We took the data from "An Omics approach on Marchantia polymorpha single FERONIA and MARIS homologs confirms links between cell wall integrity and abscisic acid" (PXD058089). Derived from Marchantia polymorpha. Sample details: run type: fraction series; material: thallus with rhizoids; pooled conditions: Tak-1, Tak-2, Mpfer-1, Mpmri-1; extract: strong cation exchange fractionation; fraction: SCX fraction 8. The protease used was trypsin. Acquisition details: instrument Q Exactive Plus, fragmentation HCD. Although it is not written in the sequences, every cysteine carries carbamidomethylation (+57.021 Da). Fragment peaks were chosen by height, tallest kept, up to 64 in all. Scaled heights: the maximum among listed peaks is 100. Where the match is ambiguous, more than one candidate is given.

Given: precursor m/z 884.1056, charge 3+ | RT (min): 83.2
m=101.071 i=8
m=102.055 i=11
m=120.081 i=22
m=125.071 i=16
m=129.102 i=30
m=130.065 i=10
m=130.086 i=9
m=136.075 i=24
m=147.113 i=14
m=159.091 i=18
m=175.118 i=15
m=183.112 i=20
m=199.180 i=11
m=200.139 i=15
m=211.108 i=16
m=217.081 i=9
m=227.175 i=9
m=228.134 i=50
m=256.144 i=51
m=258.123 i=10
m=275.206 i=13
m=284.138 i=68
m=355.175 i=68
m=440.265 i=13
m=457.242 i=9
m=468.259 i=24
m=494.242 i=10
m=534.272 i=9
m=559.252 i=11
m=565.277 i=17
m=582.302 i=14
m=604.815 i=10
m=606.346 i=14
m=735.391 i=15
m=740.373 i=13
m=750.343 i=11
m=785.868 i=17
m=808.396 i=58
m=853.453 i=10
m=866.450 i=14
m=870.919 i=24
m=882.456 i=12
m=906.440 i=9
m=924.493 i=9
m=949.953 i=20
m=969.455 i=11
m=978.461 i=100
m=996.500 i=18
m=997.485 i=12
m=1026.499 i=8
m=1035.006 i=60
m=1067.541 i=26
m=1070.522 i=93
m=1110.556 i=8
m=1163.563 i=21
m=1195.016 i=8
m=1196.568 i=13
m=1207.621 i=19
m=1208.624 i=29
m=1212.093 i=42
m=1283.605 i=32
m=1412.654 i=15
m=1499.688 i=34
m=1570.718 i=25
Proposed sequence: LNPWAIGSAGLASESEANFETTEKK - 99%
Modified residues: none | Calculated monoisotopic mass: 2649.2922 Da | Error: +1.0 ppm | Intensity explained: 81% | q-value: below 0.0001
Fragment assignments: E immonium at 102.055; F immonium at 120.081; y1-H2O at 129.102; y1-NH3 at 130.086; y1 at 147.113; W immonium at 159.091; a2 at 200.139; b2-NH3 at 211.108; int SE at 217.081; b2 at 228.134; int PW-CO at 256.144; int WA at 258.123; y2 at 275.206; int PW at 284.138; int PWA at 355.175; int PWAI at 468.259; b4-NH3 at 494.242; y9++ at 534.272; b5-NH3 at 565.277; b5 at 582.302; y5 at 606.346; y6 at 735.391; y13++ at 750.343; y14++ at 785.868; y23+++ at 808.396; y16++ at 870.919; y7 at 882.456; y17++ at 906.440; y18++ at 949.953; y19-H2O++ at 969.455; y19++ at 978.461; y8 at 996.500; y20-NH3++ at 1026.499; y20++ at 1035.006; y9 at 1067.541; y21++ at 1070.522; y22++ at 1163.563; y10 at 1196.568; y23++ at 1212.093; y11 at 1283.605; y12 at 1412.654; y13 at 1499.688; y14 at 1570.718